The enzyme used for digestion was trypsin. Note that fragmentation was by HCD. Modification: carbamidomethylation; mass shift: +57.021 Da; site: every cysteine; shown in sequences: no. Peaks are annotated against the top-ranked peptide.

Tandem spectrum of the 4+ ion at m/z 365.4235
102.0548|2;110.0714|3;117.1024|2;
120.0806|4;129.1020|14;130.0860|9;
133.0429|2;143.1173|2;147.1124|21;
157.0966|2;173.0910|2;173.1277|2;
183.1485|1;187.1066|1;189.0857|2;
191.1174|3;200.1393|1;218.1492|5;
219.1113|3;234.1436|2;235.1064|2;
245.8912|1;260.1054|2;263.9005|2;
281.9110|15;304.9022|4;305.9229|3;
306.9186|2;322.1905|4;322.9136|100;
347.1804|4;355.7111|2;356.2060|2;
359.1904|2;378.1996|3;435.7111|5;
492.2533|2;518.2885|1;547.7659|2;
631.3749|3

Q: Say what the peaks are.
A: 147.1124 = y1; 234.1436 = y2; 378.1996 = y6²⁺; 435.7111 = y7²⁺; 492.2533 = y8²⁺; 260.1054 = b2; 129.1020 = y1-H2O; 130.0860 = y1-NH3; 547.7659 = y9-H2O²⁺; 102.0548 = imm(E); 110.0714 = imm(H); 133.0429 = imm(C(cam))

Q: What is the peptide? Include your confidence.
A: VCSELDNNRHSK (prob. 0.99)

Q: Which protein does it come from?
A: Epidermal growth factor receptor substrate 15 (EPS15, P42566), residues 585 to 596.

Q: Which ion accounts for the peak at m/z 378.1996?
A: At m/z 378.1996: y6²⁺, corresponding to the last 6 residues (NNRHSK), charge 2+.

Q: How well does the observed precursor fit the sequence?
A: That is an error of -2.2 ppm, since the calculated m/z is 365.4243.